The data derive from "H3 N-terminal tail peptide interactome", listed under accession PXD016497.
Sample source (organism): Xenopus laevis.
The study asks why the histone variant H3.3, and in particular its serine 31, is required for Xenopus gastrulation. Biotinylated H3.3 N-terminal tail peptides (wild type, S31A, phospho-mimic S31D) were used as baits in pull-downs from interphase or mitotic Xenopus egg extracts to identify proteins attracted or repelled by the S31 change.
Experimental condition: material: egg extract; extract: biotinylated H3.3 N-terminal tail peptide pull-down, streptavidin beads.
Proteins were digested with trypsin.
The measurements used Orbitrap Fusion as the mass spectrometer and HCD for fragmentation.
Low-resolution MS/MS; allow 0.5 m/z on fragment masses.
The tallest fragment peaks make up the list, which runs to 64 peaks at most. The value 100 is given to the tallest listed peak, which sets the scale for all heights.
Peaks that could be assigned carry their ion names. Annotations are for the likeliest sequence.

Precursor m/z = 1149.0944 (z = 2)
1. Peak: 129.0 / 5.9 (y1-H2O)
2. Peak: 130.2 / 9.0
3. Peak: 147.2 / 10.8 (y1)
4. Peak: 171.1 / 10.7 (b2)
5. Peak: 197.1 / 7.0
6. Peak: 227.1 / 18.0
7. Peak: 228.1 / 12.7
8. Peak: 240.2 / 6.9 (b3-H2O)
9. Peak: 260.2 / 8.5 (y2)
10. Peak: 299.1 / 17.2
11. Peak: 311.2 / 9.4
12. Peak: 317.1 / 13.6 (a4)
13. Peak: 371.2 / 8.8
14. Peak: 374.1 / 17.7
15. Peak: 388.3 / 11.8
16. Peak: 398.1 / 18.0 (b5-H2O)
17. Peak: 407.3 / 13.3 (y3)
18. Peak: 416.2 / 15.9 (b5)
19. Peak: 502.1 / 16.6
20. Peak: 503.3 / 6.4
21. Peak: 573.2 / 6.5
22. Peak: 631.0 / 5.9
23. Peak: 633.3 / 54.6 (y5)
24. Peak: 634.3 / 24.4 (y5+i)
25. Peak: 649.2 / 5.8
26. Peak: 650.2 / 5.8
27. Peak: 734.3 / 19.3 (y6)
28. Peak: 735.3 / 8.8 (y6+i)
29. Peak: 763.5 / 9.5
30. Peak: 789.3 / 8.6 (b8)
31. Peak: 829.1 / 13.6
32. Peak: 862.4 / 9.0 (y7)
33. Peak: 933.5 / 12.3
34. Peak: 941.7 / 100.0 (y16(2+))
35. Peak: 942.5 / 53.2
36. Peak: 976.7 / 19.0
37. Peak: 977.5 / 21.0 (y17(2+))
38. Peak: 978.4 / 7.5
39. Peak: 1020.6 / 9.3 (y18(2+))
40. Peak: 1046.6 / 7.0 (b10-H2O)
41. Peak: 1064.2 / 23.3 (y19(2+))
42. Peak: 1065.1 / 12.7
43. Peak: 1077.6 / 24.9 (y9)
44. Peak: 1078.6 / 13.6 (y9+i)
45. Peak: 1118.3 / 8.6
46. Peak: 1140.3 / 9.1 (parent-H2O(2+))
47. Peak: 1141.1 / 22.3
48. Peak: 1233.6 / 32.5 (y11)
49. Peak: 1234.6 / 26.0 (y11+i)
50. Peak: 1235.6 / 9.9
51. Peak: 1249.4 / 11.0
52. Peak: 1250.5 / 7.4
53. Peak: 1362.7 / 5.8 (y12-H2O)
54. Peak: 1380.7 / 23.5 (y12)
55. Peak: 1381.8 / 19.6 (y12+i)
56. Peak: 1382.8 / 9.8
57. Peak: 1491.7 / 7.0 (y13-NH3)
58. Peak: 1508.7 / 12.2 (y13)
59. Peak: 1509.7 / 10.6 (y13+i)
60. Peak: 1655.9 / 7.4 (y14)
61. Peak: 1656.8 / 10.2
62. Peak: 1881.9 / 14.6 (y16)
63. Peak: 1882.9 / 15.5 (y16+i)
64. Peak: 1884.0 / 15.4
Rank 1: VASSAPEFQFGVTNKTPEFLK, 0.99
Modified residues: none
Chemical formula: C106H161N25O32
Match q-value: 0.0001
Precursor neutral mass: 2296.174 Da
Order not shown by the fragments: V1-A2, P6-E7, G11-V12, T13-N14, P17-E18